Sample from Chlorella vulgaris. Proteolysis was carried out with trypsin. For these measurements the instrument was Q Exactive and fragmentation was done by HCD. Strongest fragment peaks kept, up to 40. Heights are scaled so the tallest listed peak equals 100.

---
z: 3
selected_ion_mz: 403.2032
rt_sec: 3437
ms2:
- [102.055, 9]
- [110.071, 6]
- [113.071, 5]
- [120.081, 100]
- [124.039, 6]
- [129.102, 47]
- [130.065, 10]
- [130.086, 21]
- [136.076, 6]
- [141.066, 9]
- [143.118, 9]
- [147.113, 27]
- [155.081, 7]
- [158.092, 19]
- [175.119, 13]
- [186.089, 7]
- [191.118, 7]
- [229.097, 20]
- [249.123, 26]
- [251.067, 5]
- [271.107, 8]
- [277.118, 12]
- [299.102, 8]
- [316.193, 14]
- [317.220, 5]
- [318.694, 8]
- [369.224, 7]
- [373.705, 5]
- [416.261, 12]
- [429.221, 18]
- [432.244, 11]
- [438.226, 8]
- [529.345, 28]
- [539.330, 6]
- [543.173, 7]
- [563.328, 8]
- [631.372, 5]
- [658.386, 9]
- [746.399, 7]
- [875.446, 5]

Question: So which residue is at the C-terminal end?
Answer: Residue: lysine (K).

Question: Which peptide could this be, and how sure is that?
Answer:
1. NAFEDAKDAVK, probability 99%

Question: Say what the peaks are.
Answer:
mz,ion
102.06,E immonium
120.08,F immonium
129.10,y1-H2O
130.09,y1-NH3
147.11,y1
158.09,a2
186.09,b2
249.12,internal FE-CO
277.12,internal FE
316.19,y6²⁺
317.22,y3
373.71,y7²⁺
429.22,y8-H2O²⁺
432.24,y4
438.23,y8²⁺
631.37,y6
746.40,y7
875.45,y8

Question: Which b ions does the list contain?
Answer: b2.

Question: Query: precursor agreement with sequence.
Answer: The theoretical m/z is 403.2033, which gives an error of -0.2 ppm.

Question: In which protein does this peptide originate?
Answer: Antifreeze protein (D9Q98_008220, A0A9D4TG85), residues 49 to 59; it is shared, with other genes numbering 10.

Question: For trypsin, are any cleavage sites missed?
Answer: 1 (after K7).